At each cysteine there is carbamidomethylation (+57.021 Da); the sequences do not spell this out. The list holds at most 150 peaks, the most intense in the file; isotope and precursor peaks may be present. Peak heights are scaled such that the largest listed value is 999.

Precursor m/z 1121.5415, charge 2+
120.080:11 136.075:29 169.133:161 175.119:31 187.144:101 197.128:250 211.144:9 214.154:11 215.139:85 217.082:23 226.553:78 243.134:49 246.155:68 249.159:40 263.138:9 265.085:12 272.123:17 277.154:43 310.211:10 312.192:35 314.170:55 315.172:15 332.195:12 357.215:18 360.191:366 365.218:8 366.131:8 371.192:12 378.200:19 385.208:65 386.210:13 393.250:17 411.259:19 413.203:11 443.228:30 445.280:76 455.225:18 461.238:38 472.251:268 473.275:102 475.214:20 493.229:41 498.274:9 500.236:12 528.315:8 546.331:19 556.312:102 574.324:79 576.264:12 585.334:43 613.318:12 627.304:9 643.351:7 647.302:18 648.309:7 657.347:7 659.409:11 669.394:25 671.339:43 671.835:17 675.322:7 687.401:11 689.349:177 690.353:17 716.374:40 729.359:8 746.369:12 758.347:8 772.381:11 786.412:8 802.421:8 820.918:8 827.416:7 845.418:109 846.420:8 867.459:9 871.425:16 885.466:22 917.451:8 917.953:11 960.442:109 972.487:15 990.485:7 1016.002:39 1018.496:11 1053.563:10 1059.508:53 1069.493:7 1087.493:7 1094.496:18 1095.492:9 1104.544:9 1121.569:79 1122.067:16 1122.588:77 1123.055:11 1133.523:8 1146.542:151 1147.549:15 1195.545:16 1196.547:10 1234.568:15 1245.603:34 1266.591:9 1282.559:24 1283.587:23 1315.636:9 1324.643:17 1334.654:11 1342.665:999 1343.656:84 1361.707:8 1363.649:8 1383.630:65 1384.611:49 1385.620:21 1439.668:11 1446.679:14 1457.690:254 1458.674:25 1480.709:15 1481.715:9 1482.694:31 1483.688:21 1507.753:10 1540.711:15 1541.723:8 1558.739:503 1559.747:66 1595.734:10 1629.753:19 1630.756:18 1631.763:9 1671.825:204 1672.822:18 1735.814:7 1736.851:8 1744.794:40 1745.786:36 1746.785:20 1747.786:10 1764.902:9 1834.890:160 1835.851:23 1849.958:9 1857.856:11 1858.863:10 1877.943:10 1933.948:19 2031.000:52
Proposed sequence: IEAAIDFVTSTGRECLITDM (highly likely)
Mods: only the fixed ones
Calculated mass: 2241.0657 Da
Mass error: +1.2 ppm
Cleavages seen: 12 of 19
Protein match: Carbamate kinase (Ferpe_2062, H9UF15)
Protein's organism: Fervidobacterium pennivorans
Observed mass: 2241.068 Da
Assignments:
120.080	immonium F
215.139	a(2)
243.134	b(2)
265.085	y(2)
314.170	b(3)
315.172	b(3) M+1
357.215	a(4)
366.131	y(3)
385.208	b(4)
386.210	b(4) M+1
613.318	b(6)
1094.496	y(9)
1095.492	y(9) M+1
1195.545	y(10)
1196.547	y(10) M+1
1361.707	b(13)
1383.630	y(12)
1482.694	y(13)
1483.688	y(13) M+1
1629.753	y(14)
1630.756	y(14) M+1
1631.763	y(14) M+2
1744.794	y(15)
1745.786	y(15) M+1
1746.785	y(15) M+2
1747.786	y(15) M+3
1857.856	y(16)
1858.863	y(16) M+1

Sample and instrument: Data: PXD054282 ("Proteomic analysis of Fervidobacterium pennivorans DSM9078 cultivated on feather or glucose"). Sample origin: Fervidobacterium pennivorans DSM 9078. Sample conditions: strain: DSM 9078; genome: CP003260. The digestion used trypsin. Spectra were acquired on Orbitrap Exploris 480.